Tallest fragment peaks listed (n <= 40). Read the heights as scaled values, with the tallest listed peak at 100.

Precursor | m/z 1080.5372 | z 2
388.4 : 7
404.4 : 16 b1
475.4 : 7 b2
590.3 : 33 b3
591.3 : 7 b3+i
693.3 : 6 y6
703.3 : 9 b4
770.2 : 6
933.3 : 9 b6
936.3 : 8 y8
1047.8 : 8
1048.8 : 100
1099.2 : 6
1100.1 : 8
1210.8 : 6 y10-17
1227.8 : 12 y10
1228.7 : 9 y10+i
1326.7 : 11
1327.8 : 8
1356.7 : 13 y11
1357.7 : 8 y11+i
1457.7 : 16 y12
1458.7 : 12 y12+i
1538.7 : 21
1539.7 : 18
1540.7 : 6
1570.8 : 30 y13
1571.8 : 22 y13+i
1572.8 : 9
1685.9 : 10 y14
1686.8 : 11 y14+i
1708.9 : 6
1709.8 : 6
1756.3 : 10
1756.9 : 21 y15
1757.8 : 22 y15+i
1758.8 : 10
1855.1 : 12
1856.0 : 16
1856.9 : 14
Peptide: [iTRAQ8plex]-VADLTEQYNEQYGAVR
ID confidence: high, 90%
Molecular formula: C87[13C]7H146N25[15N]O32 | Calculated mass: 2159.0802 Da | Precursor mass error: -9.4 ppm | Share of listed intensity explained: 51% | Protein: RCG48334, isoform CRA_b (Rbm4, A6HYZ0) | Location: 183-198 | Residues the ladder does not order: Q7-Y8, N9-E10, Q11-R16

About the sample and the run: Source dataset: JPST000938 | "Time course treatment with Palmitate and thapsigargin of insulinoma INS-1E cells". The origin of the sample is Rattus rattus. Conditions of this sample: material: INS-1E insulinoma cells; strain: INS-1E. The sample was digested using trypsin. Run on LTQ Orbitrap Velos, fragmented with CID. Low-resolution MS/MS; allow 0.5 m/z on fragment masses.